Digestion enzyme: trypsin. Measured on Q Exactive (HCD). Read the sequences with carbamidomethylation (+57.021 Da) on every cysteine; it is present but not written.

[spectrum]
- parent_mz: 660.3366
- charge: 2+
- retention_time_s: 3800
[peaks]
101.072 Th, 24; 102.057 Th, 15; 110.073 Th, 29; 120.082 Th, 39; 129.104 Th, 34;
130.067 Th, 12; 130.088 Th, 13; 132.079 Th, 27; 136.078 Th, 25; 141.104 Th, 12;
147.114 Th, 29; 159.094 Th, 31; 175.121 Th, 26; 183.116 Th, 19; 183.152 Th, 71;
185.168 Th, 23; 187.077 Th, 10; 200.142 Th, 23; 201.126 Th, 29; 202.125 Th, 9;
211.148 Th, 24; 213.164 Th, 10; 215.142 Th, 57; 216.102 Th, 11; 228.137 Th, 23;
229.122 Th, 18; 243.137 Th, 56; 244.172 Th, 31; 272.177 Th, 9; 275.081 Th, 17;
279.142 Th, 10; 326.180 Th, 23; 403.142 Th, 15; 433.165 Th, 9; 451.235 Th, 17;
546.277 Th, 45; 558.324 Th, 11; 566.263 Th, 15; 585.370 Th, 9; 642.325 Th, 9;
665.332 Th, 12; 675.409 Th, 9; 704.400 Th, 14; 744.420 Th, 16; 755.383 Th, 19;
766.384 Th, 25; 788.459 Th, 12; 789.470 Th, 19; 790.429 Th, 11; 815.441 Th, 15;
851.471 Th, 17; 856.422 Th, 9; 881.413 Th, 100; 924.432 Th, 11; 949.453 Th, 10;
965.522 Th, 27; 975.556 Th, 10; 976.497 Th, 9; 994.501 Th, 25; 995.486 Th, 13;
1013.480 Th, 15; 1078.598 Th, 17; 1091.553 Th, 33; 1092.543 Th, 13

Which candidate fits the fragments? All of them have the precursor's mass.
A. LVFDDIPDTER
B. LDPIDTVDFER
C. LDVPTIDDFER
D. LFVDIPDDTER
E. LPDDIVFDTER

B = LDPIDTVDFER. Number of matched b and y ions: 2 for A, 10 for B, 6 for C, 1 for D and 3 for E.

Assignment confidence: 0.99
Ions assigned: y1 at 175.12; y3 at 451.24; y4 at 566.26; y5 at 665.33; y6 at 766.38; y7 at 881.41; y8 at 994.50; y9 at 1091.55; y9++ at 546.28; b2 at 229.12; b3 at 326.18; y8-H2O at 976.50; a2 at 201.13; immonium E at 102.06; immonium F at 120.08